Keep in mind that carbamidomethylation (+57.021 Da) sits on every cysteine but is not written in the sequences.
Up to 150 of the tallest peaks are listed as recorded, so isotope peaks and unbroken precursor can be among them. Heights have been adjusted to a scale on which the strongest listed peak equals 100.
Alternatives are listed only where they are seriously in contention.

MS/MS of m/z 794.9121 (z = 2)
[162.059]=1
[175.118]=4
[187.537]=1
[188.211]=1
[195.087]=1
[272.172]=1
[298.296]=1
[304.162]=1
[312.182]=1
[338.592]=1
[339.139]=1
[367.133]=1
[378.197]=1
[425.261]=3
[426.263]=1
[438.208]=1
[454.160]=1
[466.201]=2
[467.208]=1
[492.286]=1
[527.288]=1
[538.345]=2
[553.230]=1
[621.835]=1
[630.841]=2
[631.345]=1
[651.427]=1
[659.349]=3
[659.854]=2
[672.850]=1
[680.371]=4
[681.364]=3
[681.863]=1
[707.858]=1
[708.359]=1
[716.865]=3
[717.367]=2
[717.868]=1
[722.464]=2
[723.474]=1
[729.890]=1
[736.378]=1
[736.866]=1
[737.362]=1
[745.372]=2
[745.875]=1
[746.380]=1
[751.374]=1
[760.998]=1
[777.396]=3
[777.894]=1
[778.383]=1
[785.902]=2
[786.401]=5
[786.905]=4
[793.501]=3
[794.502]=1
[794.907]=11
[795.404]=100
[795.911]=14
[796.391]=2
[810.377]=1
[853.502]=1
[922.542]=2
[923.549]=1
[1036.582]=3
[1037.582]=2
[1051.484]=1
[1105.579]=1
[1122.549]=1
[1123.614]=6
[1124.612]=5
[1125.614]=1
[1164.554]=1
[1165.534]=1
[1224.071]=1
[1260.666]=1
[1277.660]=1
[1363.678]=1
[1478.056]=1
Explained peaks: precursor 2+ (794.907), y10 (1123.614), precursor-NH3 2+ (786.401), y10 isotope (1124.612), y1 (175.118), precursor-NH3 2+ isotope (786.905), y13 2+ (716.865), y9 (1036.582), y3 (425.261), y12 2+ (659.349), precursor-H2O 2+ (785.902), y8 (922.542), y13 2+ isotope (717.367), b5 (466.201), y6 (722.464), y11 2+ (630.841), y14 2+ (745.372), y12 2+ isotope (659.854), y4 (538.345), y9 isotope (1037.582), a5 (438.208), y5 (651.427), y14 2+ isotope (745.875), y13-NH3 2+ (708.359), y8 isotope (923.549), b14 2+ (707.858), b5 isotope (467.208), y10 2nd isotope (1125.614), y14-H2O 2+ (736.378), b6 (553.230), y11 2+ isotope (631.345), y2 (312.182), internal GH (195.087), b12 (1164.554), y11-H2O 2+ (621.835), b11 (1051.484), y3 isotope (426.263), y14 2+ 2nd isotope (746.380), y6 isotope (723.474), y13 2+ 2nd isotope (717.868), y11 (1260.666), b13 (1277.660), y14-NH3 2+ isotope (737.362), y14-NH3 2+ (736.866), internal HSN (339.139), internal GN[+0.9840]GH (367.133)
Peptide: VGN[+0.9840]GHSNEAALILHR, near certain, 99%
Mods: deamidation on N3; Theoretical neutral mass: 1587.8118 Da; Cleavages seen: 13 of 14; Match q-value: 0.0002; Precursor neutral mass: 1587.810 Da

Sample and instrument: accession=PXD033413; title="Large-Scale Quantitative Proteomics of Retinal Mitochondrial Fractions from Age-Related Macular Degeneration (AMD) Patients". In terms of species, the sample is from Homo sapiens. Recorded for this sample: material: retinal pigment epithelium, organelle-enriched fraction; clinical group: no AMD (Minnesota Grading System stage 1). Enzymatic digestion was performed using trypsin. Acquisition was done on Orbitrap Fusion Lumos.